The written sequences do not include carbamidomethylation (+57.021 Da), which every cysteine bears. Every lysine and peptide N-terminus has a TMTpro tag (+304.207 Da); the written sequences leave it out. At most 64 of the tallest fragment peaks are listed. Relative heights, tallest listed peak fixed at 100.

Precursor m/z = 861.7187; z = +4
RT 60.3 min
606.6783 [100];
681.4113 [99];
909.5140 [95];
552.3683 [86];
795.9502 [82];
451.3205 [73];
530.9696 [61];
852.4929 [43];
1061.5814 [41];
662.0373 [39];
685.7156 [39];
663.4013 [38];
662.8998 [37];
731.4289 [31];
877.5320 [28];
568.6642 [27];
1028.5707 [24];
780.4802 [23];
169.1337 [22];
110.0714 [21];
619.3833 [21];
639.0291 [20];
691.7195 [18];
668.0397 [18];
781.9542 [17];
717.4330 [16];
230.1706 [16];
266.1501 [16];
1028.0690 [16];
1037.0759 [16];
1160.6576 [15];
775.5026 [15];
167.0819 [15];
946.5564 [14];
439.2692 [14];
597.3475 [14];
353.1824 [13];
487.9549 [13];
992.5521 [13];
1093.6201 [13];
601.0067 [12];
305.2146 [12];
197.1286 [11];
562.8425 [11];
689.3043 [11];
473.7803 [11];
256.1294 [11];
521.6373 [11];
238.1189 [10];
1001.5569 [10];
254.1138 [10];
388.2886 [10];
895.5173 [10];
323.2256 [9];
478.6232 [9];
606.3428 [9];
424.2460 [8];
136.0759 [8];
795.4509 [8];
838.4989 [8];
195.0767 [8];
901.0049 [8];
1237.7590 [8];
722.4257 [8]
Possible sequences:
1. KVQCISHEINPSAIVDS[Phospho]PVETK: 99%
Mods: phosphorylation on S17; Formula: C129[13C]21H251N32[15N]6O48PS; Calculated monoisotopic mass: 3442.8353 Da; Precursor error: +3.0 ppm; Explained intensity: 79%; Bonds covered: 16 of 21; Residues whose order the peaks leave open: K1-C4, V15-S17
Peak identities: 110.0714 H immonium | 169.1337 int. PV-CO | 197.1286 int. PV | 238.1189 int. PSA-H2O | 256.1294 int. PSA | 305.2146 whole tag | 439.2692 y5^2 | 451.3205 y1 | 473.7803 y6-H3PO4^2 | 487.9549 b7^3 | 530.9696 b8^3 | 552.3683 y2 | 562.8425 b4^2 | 568.6642 b9^3 | 606.6783 b10^3 | 619.3833 b5^2 | 639.0291 b11^3 | 662.8998 b6^2 | 663.4013 y3-H2O | 668.0397 b12^3 | 681.4113 y3 | 691.7195 b13^3 | 722.4257 b7-H2O^2 | 731.4289 b7^2 | 780.4802 y4 | 795.9502 b8^2 | 852.4929 b9^2 | 877.5320 y5 | 901.0049 b10-NH3^2 | 909.5140 b10^2 | 946.5564 y6-H3PO4 | 992.5521 b12-H2O^2 | 1001.5569 b12^2 | 1028.0690 b13-H2O^2 | 1028.5707 b13-NH3^2 | 1037.0759 b13^2 | 1061.5814 y7-H3PO4 | 1093.6201 b14^2 | 1160.6576 y8-H3PO4 | 1237.7590 b5

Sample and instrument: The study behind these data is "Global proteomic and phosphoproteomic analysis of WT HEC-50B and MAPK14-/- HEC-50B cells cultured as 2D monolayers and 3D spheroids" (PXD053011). Material from Homo sapiens was analysed. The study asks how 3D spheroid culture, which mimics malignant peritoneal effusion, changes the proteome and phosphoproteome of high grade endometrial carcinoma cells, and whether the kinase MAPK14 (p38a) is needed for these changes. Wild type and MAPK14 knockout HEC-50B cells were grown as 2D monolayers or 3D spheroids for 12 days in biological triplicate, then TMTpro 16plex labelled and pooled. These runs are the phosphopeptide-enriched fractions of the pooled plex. Recorded for this sample: strain: HEC-50B; material: cells; time: 12 days culture; extract: phosphopeptides (Fe-NTA enrichment); mixed conditions: wild type and MAPK14 knockout, 2D monolayer and 3D spheroid; fraction: 3. Protease: trypsin. For these measurements the instrument was Orbitrap Exploris 480 and fragmentation was done by HCD.